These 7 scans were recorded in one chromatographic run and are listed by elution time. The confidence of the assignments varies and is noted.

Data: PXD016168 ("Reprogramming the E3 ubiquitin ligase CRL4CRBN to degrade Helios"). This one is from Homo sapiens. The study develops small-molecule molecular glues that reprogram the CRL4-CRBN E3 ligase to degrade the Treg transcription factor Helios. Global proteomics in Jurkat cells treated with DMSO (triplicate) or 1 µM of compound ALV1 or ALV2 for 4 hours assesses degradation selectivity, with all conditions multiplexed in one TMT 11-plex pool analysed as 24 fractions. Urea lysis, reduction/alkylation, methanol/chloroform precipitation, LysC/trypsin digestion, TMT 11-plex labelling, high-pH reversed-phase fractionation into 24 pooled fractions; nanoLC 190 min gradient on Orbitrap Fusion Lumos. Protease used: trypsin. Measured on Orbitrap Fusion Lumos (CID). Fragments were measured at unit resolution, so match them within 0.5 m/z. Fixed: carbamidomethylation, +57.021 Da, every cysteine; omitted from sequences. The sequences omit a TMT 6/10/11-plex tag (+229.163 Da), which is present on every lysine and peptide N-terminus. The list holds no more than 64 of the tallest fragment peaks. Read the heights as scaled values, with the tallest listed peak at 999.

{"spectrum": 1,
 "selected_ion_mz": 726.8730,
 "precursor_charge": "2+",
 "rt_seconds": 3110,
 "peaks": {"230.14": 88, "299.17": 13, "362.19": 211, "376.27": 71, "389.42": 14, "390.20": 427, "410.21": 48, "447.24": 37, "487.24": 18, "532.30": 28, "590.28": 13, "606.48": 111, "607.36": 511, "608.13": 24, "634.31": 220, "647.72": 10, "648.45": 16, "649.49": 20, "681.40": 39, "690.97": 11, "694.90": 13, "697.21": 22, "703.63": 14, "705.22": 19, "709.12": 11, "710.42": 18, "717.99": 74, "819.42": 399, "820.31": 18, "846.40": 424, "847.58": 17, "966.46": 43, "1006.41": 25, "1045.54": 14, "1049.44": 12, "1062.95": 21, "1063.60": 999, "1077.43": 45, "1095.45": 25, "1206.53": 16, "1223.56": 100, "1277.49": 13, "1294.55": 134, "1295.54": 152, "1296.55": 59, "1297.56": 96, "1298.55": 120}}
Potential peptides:
1) CPFPDCAK | near certain, 99%
Chemical formula: C58[13C]8H103N13[15N]2O17S2
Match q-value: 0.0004
Protein's organism: Homo sapiens
Labelled peaks: 362.19 a1 | 376.27 y1 | 390.20 b1 | 410.21 y5^2 | 447.24 y2 | 487.24 b2 | 532.30 y7^2 | 606.48 a3 | 607.36 y3 | 634.31 b3 | 717.99 prec-18^2 | 819.42 y5 | 820.31 y5+i | 846.40 b5 | 847.58 b5+i | 966.46 y6 | 1006.41 b6 | 1045.54 y7-18 | 1063.60 y7 | 1077.43 b7

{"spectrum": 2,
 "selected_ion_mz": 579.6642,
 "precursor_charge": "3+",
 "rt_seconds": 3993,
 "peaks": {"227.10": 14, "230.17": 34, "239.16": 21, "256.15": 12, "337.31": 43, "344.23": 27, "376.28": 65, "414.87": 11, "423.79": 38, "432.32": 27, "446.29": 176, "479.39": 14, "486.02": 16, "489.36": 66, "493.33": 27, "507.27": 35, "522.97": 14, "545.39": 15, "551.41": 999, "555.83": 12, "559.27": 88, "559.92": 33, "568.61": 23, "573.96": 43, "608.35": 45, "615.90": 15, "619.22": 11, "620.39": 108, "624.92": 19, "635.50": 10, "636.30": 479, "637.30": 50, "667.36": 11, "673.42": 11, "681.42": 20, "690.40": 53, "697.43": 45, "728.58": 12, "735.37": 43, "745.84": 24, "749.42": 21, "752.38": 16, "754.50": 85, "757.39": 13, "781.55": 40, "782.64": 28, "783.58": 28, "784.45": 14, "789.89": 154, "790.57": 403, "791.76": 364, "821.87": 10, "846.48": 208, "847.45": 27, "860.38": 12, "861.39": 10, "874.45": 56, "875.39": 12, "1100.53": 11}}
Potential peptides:
1) NYEVRPEMLK | near certain, 99%
Chemical formula: C72[13C]8H131N17[15N]2O21S
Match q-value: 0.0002
Protein's organism: Homo sapiens
Labelled peaks: 344.23 b1 | 376.28 y1 | 423.79 y5^2 | 446.29 b5^2 | 489.36 y2 | 507.27 b2 | 551.41 y7^2 | 559.27 b7^2 | 608.35 a3 | 620.39 y3 | 636.30 b3 | 637.30 b3+i | 697.43 y9^2 | 735.37 b4 | 749.42 y4 | 846.48 y5 | 847.45 y5+i | 874.45 b5-17 | 875.39 b5-17+i

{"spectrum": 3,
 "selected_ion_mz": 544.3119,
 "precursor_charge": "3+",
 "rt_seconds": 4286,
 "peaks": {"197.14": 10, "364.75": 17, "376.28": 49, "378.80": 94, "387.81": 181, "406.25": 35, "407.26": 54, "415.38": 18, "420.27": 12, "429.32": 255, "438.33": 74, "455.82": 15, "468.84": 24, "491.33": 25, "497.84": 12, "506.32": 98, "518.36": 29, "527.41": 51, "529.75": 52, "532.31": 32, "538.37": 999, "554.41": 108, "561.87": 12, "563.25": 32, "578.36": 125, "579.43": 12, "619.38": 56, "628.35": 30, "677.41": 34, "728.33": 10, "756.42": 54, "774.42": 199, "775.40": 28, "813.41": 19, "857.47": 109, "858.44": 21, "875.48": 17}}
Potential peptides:
1) FEIHTPVSDK | near certain, 99%
Chemical formula: C69[13C]8H121N15[15N]2O21
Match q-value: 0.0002
Protein's organism: Homo sapiens
Labelled peaks: 376.28 y1 | 378.80 b4^2 or y5-18^2 | 387.81 y5^2 | 429.32 b5^2 or y6-18^2 | 438.33 y6^2 | 468.84 b6-18^2 | 491.33 y2 | 506.32 b2 | 518.36 b7-18^2 | 527.41 b7^2 | 538.37 prec-18^3 | 554.41 y8-18^2 | 563.25 y8^2 | 578.36 y3 | 579.43 y3+i | 677.41 y4 | 756.42 b4 | 774.42 y5 | 775.40 y5+i | 857.47 b5 | 875.48 y6

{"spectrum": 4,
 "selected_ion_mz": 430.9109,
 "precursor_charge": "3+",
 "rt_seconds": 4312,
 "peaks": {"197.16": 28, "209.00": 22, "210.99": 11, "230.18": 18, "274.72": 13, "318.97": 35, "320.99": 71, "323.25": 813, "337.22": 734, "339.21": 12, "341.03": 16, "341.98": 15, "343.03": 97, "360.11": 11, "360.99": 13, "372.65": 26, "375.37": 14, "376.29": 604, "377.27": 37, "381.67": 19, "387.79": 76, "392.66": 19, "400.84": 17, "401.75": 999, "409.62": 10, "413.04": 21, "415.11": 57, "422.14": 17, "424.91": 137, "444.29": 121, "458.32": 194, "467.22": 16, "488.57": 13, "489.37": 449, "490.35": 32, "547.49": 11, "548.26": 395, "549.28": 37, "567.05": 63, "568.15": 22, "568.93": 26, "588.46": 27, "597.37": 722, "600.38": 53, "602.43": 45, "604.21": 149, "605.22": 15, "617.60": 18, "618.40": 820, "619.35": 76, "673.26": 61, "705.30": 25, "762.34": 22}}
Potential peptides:
1) PCGEELK | toss-up, 60%
Labelled peaks: 337.22 b4^2 | 376.29 y1 | 377.27 y1+i | 401.75 b5^2 | 424.91 prec-18^3 | 458.32 b6^2 | 489.37 y2 | 490.35 y2+i | 600.38 y3-18 | 618.40 y3 | 619.35 y3+i | 673.26 b4

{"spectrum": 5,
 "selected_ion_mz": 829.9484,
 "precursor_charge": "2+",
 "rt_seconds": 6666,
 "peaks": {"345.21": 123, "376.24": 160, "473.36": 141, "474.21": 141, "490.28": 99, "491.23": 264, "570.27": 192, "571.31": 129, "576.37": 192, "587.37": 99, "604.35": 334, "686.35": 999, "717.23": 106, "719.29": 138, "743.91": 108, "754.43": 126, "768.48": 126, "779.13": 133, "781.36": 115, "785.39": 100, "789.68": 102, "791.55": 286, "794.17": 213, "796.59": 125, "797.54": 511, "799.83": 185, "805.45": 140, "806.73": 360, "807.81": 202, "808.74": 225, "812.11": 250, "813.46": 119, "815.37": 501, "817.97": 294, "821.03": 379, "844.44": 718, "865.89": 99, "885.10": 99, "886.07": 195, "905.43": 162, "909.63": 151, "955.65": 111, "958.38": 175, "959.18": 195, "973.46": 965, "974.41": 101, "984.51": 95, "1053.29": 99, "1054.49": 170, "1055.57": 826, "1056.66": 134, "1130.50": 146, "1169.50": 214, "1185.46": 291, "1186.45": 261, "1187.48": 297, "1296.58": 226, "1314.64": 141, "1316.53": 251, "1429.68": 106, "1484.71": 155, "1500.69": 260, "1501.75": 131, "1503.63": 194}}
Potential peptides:
1) TCIPGFPGAPSAVR | near certain, 99%
Chemical formula: C71[13C]4H120N19[15N]O20S
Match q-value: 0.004
Protein's organism: Homo sapiens
Labelled peaks: 345.21 y3 | 473.36 b2-18 | 491.23 b2 | 576.37 a3 | 604.35 b3 | 754.43 y8 | 821.03 prec-18^2 | 905.43 b6 | 958.38 y10 | 984.51 b7-18 | 1055.57 y11 | 1056.66 y11+i | 1130.50 b9 | 1296.58 b11-18 | 1314.64 b11 | 1484.71 b13

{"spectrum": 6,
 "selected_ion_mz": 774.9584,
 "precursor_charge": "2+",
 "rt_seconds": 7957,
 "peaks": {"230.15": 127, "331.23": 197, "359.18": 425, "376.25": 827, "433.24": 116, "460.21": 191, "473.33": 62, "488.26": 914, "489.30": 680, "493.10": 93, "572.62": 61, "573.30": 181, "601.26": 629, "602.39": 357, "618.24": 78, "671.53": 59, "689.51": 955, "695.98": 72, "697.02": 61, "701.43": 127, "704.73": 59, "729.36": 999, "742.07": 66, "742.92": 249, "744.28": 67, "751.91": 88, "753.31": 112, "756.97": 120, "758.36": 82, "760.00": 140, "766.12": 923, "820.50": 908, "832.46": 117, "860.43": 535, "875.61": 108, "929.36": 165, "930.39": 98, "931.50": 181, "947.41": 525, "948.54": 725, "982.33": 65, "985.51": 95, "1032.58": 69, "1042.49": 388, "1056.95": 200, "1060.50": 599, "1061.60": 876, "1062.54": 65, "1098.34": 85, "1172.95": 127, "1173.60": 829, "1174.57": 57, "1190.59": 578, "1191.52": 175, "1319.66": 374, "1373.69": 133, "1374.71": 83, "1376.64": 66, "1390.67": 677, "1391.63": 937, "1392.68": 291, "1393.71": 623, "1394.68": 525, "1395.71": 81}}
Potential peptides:
1) EELQMSLLK | near certain, 99%
Chemical formula: C63[13C]8H123N13[15N]2O20S
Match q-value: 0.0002
Protein's organism: Homo sapiens
Labelled peaks: 331.23 a1 | 359.18 b1 | 376.25 y1 | 460.21 a2 | 488.26 b2 | 573.30 a3 | 601.26 b3 | 671.53 y4-18 | 689.51 y4 | 729.36 b4 | 766.12 prec-18^2 | 820.50 y5 | 860.43 b5 | 929.36 b6-18 | 931.50 y6-17 | 947.41 b6 | 948.54 y6 | 1032.58 a7 | 1042.49 b7-18 | 1060.50 b7 | 1061.60 y7 | 1062.54 y7+i | 1173.60 b8 | 1174.57 b8+i | 1190.59 y8 | 1191.52 y8+i

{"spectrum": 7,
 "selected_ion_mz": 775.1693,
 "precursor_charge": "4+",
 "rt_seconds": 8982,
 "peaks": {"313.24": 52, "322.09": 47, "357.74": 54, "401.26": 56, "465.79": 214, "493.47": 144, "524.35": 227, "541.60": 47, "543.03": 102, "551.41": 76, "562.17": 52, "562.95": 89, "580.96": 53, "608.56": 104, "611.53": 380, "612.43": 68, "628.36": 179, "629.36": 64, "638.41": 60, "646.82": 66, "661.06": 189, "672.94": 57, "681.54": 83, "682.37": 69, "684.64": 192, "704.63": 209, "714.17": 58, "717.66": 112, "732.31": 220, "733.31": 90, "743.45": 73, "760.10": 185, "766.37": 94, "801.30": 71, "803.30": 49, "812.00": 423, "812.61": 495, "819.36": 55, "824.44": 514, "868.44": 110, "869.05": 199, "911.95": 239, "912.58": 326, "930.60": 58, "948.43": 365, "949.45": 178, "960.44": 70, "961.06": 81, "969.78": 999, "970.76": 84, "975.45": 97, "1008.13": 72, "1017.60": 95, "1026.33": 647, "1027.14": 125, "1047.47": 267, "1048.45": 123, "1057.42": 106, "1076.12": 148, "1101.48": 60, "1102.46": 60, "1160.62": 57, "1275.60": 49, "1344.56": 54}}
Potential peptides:
1) ENSTASEVLDSLSQSVHVKPENLR | near certain, 99%
Chemical formula: C126[13C]8H223N35[15N]2O46
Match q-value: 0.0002
Protein's organism: Homo sapiens
Labelled peaks: 493.47 y6^2 | 524.35 b8^2 | 543.03 y7^2 | 608.56 y14^3 | 611.53 y8^2 | 628.36 y5 | 629.36 y5+i | 661.06 y9^2 | 684.64 y16^3 | 704.63 y10^2 | 717.66 y17^3 | 732.31 b5 | 733.31 b5+i | 801.30 b6-18 | 812.00 y12^2 | 819.36 b6 | 824.44 b19^3 | 868.44 y13^2 | 911.95 y14^2 | 948.43 b7 | 949.45 b7+i | 960.44 y15-18^2 | 969.78 y15^2 | 975.45 b23^3 | 1026.33 y16^2 | 1047.47 b8 | 1048.45 b8+i | 1057.42 b18^2 | 1160.62 b9 | 1275.60 b10 | 1344.56 b11-18